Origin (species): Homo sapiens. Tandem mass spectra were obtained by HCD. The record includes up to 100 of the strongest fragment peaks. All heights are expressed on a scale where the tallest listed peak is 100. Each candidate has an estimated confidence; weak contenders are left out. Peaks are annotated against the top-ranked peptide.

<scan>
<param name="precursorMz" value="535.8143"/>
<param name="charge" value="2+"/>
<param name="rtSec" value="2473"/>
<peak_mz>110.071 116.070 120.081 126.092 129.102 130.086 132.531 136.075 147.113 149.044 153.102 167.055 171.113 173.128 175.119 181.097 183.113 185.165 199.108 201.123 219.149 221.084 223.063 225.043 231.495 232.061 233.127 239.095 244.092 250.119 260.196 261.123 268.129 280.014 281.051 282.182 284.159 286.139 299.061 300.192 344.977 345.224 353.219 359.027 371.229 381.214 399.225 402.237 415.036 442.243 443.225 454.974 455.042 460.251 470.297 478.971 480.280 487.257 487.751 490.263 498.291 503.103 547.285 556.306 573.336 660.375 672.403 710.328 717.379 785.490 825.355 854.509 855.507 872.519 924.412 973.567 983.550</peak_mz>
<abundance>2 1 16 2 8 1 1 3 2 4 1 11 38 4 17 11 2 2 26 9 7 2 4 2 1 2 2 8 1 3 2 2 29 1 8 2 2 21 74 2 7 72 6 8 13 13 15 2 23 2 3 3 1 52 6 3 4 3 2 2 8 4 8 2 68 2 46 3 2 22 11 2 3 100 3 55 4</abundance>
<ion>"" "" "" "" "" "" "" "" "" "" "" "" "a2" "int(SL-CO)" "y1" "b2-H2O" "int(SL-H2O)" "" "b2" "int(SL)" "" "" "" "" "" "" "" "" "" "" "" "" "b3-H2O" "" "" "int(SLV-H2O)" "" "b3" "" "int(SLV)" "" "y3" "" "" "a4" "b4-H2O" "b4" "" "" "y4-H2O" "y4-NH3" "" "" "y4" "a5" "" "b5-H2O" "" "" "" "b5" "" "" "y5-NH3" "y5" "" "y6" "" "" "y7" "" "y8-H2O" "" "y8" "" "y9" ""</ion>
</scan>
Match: PTSLVLN[+0.9840]GIR
P(correct): 99%
Could also be: none found
Modified residues: deamidation on N7
Chemical formula: C47H83N13O15
Explained intensity: 70%
Protein match: Zona pellucida-like domain-containing protein 1 (ZPLD1, Q8TCW7)
Organism: Homo sapiens
Neutral mass: 1069.614 Da
Order not fixed by the main ion series: G8-I9